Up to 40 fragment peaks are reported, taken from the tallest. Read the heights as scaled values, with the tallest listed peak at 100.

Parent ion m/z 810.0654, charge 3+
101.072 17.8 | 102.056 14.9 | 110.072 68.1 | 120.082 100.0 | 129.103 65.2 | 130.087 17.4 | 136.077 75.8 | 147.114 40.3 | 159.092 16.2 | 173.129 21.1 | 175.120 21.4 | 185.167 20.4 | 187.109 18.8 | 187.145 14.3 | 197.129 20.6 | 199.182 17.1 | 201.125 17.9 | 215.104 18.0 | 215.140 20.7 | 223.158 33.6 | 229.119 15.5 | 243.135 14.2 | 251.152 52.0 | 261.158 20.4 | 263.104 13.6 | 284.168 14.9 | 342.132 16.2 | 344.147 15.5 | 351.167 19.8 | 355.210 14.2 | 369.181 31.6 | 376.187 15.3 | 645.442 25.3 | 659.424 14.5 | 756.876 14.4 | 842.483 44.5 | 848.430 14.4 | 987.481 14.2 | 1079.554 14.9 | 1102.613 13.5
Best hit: DEEKDYNTIIQDYLAYVAHK
How sure: 0.60
Close rivals: none
Observed mass: 2427.174 Da
Assignments: {"Q immonium": 101.072, "E immonium": 102.056, "H immonium": 110.072, "y1-H2O+": 129.103, "y1-NH3+": 130.087, "Y immonium": 136.077, "y1+": 147.114, "y2+": 284.168, "y3+": 355.210, "y9+": 1079.554}

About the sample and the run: Source organism: Candida albicans. Digestion enzyme: trypsin. MS instrument: LTQ Orbitrap Elite | fragmentation: HCD.